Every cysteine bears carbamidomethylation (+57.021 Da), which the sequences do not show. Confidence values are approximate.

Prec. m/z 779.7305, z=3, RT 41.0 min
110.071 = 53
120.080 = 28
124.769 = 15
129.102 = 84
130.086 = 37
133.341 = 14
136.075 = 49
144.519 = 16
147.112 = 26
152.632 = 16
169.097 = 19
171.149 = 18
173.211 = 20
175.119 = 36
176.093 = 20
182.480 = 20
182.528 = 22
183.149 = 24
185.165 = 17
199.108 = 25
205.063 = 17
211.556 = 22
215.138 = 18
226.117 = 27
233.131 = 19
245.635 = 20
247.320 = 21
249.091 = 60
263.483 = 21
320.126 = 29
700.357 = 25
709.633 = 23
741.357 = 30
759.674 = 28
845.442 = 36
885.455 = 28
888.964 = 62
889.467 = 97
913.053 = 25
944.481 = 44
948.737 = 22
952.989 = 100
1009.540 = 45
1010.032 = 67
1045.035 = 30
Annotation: y17 2+ (952.99); y16 2+ isotope (889.47); y16 2+ (888.96); b2 (249.09); y18 2+ (1009.54); y17-NH3 2+ (944.48); y1 (175.12); y15 2+ (845.44); y19 2+ (1045.04); b3 (320.13); imm(F) (120.08)
Leading candidate: M[+15.9949]TALQSSFSVNCIALVNGRPR
Est. probability: 90%
Modifications: oxidation on M1
Bonds covered: 6 of 20
Observed mass: 2336.170 Da

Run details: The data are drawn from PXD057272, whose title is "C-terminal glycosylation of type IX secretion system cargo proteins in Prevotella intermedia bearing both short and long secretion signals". The sample originates from Prevotella intermedia ATCC 25611 = DSM 20706. The sample: strain: ATCC 25611; medium: brain-heart infusion and tryptic soy broth with hemin, vitamin K and cysteine; time: 24 h growth. Proteolysis: trypsin. The data come from Orbitrap Fusion Lumos.